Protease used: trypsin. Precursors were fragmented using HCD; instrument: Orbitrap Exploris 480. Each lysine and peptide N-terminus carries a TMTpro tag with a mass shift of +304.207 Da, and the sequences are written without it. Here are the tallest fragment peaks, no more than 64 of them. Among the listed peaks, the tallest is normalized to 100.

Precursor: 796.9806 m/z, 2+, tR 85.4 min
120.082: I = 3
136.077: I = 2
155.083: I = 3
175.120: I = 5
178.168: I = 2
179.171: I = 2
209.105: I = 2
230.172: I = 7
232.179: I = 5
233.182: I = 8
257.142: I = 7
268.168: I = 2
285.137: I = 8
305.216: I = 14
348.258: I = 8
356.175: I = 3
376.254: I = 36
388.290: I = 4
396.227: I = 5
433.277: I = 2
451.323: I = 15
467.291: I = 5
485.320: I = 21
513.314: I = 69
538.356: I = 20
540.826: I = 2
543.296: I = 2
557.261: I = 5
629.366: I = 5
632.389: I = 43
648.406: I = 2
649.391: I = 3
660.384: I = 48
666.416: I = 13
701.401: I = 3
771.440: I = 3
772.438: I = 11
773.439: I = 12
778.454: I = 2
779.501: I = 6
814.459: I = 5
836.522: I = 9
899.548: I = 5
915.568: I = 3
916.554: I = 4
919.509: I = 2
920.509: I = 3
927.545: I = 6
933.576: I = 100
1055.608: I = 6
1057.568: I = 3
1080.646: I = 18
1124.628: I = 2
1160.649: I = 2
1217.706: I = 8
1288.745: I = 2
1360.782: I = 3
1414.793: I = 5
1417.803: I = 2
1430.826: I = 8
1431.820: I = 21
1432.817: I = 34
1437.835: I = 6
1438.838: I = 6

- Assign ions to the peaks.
  y1 +K 451.32
y2 +S 538.36
y3 +Q 666.42
y4 +L 779.50
y5 +G 836.52
y6 +P 933.58
y6^2 467.29
y7 +F 1080.65
y7^2 540.83
y8 +H 1217.71
b1 +A 376.25
b2 +H 513.31
b3 +F 660.38
b5 +PG 814.46
b6 +L 927.55
b7 +Q 1055.61
y3-H2O 648.41
y3-NH3 649.39
y6-H2O 915.57
y6-NH3 916.55
b8-H2O 1124.63
a1 348.26
a2 485.32
a3 632.39
a6 899.55
int(PG) 155.08
int(HF-CO) 257.14
int(PGL) 268.17
int(HF) 285.14
int(PGLQ) 396.23
F immonium 120.08
intact tag 305.22

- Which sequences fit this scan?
  AHFPGLQSK
Chance of being right: 0.99

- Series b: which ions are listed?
  b1, b2, b3, b5, b6 and b7.

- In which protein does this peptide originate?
  SRC kinase signaling inhibitor 1 (Srcin1, Q9QWI6), residues 845 to 853.

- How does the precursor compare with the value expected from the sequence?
  theoretical_mz=796.9739; error=+8.5 ppm.